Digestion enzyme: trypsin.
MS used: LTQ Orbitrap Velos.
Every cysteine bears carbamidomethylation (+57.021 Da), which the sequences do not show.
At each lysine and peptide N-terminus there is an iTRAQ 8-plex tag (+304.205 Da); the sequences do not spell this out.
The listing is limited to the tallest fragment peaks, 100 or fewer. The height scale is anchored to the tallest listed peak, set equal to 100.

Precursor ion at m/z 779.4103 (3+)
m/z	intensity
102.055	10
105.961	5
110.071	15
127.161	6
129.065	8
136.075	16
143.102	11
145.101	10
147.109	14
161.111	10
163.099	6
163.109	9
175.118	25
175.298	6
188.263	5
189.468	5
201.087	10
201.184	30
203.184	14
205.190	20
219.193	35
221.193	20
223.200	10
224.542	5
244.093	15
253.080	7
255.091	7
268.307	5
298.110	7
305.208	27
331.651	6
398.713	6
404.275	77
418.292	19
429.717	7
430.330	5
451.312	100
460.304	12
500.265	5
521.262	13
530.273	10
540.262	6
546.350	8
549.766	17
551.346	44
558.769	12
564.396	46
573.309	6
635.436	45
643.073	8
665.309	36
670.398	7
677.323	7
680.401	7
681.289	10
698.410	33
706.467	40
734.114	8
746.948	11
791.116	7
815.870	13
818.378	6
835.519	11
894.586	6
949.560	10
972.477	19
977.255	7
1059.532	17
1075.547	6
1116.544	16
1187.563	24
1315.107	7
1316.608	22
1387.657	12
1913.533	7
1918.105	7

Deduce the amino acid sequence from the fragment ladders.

The precursor at m/z 779.4103, charge 3+, has a neutral mass of 2335.209 Da.

Starting from water plus a proton (19.018), the y series reads from the C-terminus:
y1 451.312: +432.294 = K(+304.21)
y2 564.396: +113.084 = L/I
y3 635.436: +71.040 = A
y4 706.467: +71.031 = A
y5 835.519: +129.052 = E
y6 949.560: +114.041 = N
What remains between the final y ion and the whole peptide (MH+)? 1386.66 = an open gap

b ladder (N-terminus first), start = proton (1.007):
b1 404.275: +403.268 = V with the terminal +304.21
b2 551.346: +147.071 = F
b3 698.410: +147.064 = F
b5 972.477: +274.067 = maybe C(+57.02) + N; order not shown
b7 1116.544: +144.067 = maybe G + S; order not shown
b8 1187.563: +71.019 = A
b9 1316.608: +129.045 = E
b10 1387.657: +71.049 = A

What the steps support is VFF<gap 274.067><gap 144.067>AEANEAALK; they leave the rest open. Any L could be I.

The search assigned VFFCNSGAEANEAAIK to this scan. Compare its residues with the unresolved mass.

274.067 Da is C[Carbamidomethyl]N, whose residues add up to 274.074.
144.067 Da is SG, whose residues add up to 144.053.
Calculated mass 2335.209 Da; observed 2335.209 Da.

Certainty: high
Marked peaks:
y1+ 451.312
b1+ 404.275
y2+ 564.396
y3+ 635.436
b2+ 551.346
y4+ 706.467
b3+ 698.410
tag ion 305.208
b8+ 1187.563
b9+ 1316.608
b5+ 972.477
b6+ 1059.532
b7+ 1116.544
b10+ 1387.657
y5+ 835.519
immonium E 102.055
y6+ 949.560
internal-GA 129.065
b3-H2O+ 680.401